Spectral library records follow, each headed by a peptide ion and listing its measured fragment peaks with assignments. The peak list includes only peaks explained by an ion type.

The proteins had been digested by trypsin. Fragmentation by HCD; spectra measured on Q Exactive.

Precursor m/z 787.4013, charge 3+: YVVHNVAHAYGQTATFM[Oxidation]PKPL
186.087 2 internal GQ
207.112 3 internal AY-CO
209.103 5 internal AH
211.143 3 y2-H2O+
226.155 100 internal PK
229.154 60 y2+
235.108 3 internal AY
235.143 52 a2+
237.134 7 internal VH
252.108 4 internal HN
263.138 29 b2+
351.176 5 internal VHN
373.188 6 internal M[Oxidation]PK
450.245 4 internal VVHN
454.300 12 y4+
460.737 27 b8++
496.259 18 b9++
496.759 18 b9++ M+1
499.266 4 b4+
502.260 6 y9-H2O++
606.304 14 b11++
613.307 7 b5+
670.329 18 b12++
711.848 14 b13-H2O++
712.359 18 y13-NH3++
720.852 5 b13++
783.415 29 b7+
797.891 23 b15-H2O++
798.383 22 b15-NH3++
849.449 6 y7+
920.476 18 b8+
991.506 14 b9+
1021.521 13 y9+
1142.616 6 y11-CH4SO+
1154.564 5 b10+
Certainty: firm, 99%

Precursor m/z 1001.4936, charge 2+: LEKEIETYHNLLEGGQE
215.138 53 a2+
243.108 55 internal GGQ
243.133 55 b2+
258.107 50 y2-H2O+
259.091 46 y2-NH3+
316.112 30 y3-NH3+
371.228 49 b3+
373.134 28 y4-NH3+
390.161 37 y4+
482.262 39 b4-H2O+
500.272 90 b4+
519.202 27 y5+
613.352 31 b5+
632.286 35 y6+
685.852 35 b11++
686.349 45 b11++ M+1
742.399 52 b6+
871.424 45 y15-H2O++
988.490 35 b8-H2O+
992.479 100 p-H2O++
996.470 43 y9+
1143.559 32 b9+
1257.601 36 b10+
1260.588 26 y11+
1261.591 32 y11+ M+1
1370.690 50 b11+
1389.624 29 y12+
1483.776 47 b12+
1484.789 48 b12+ M+1
1502.713 32 y13+
1503.719 34 y13+ M+1
1612.809 48 b13+
1613.803 56 b13+ M+1
1631.760 31 y14+
Certainty: firm, 99%

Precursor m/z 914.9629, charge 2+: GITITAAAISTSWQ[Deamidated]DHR
143.117 5 a2+
158.093 3 y1-NH3+
159.091 3 immonium W
171.112 6 b2+
175.118 28 y1+
187.142 5 internal IT-CO
214.117 3 internal AAA
215.138 5 internal IT
254.148 27 b3-H2O+
272.157 27 b3+
294.167 4 y2-H2O+
312.176 100 y2+
315.164 3 internal TAAA
367.230 4 b4-H2O+
427.201 9 y3+
681.394 7 b8-H2O+
699.397 6 b8+
829.358 8 y6+
930.415 7 y7+
1017.435 62 y8+
1130.523 40 y9+
1201.559 38 y10+
1272.576 40 y11+
1343.633 21 y12+
1444.678 33 y13+
Certainty: good, 95%

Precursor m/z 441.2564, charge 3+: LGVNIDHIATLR
110.071 100 immonium H
143.117 44 a2+
158.091 11 y1-NH3+
171.112 45 b2+
175.118 88 y1+
271.140 43 internal GVN
271.175 10 y2-NH3+
288.202 25 y2+
343.161 9 internal NID
355.718 30 y6++
366.176 18 internal IDH
389.250 15 y3+
413.230 19 y7++
460.287 86 y4+
469.774 9 y8++
518.283 15 y9-NH3++
526.792 31 y9++
573.371 47 y5+
604.842 26 y11++
710.428 57 y6+
825.455 71 y7+
938.534 16 y8+
1052.584 14 y9+
Certainty: firm, 99%